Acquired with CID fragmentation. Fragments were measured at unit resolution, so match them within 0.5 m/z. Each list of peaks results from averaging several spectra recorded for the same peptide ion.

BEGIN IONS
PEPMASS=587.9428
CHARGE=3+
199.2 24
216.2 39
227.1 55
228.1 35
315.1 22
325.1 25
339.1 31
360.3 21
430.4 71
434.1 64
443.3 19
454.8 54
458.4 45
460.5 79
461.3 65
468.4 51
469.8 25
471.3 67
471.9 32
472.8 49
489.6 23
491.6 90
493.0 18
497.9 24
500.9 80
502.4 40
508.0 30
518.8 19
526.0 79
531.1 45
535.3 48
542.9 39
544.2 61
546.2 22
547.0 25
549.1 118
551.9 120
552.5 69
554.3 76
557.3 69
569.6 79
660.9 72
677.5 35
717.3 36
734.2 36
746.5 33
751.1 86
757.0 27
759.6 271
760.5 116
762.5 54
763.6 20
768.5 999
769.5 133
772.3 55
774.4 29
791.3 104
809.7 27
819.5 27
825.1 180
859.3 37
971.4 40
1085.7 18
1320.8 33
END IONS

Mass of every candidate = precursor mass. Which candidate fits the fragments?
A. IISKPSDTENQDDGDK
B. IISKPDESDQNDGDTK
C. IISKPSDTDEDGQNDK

Answer: A (IISKPSDTENQDDGDK). Matching the b and y ions to the spectrum gives 15 for A, 10 for B and 9 for C.

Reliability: 99%
Labelled peaks: 199.2 (a2), 227.1 (b2), 339.1 (y6^2), 434.1 (y4), 531.1 (y5-H2O), 549.1 (y5), 660.9 (y12^2), 751.1 (b14^2), 759.6 (y14-H2O^2 or y14-NH3^2), 768.5 (y14^2), 791.3 (y7), 825.1 (y15^2), 971.4 (b9)